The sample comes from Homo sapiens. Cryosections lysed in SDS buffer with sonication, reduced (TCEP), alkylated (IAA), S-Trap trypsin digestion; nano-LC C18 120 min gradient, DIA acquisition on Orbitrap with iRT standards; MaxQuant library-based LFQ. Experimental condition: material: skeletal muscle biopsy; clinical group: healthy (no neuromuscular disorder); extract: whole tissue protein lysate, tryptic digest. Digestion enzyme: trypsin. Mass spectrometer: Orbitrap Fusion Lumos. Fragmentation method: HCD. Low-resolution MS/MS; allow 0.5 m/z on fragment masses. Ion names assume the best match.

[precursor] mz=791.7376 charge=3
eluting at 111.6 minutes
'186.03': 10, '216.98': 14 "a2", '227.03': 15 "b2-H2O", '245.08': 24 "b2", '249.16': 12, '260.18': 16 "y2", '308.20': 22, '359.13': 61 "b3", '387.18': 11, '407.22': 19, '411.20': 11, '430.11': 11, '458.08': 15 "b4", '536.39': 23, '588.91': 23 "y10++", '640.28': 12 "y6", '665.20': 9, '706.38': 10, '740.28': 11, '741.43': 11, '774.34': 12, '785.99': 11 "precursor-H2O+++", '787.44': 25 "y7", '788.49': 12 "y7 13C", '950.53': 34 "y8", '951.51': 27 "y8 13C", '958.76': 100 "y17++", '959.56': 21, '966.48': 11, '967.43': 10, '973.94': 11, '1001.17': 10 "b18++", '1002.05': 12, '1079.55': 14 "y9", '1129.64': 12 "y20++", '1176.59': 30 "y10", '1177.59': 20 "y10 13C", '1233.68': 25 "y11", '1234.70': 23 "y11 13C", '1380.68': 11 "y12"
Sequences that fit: {"DENVPPIVEFGPEYFD[Dehydrated]GLIIK": 0.85}
Formula: C113H165N23O33
Theoretical neutral mass: 2372.1940 Da
Precursor mass error: -1.3 ppm
Intensity explained: 69%
Cleavages seen: 13 of 20
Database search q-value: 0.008
Measured neutral mass: 2372.191 Da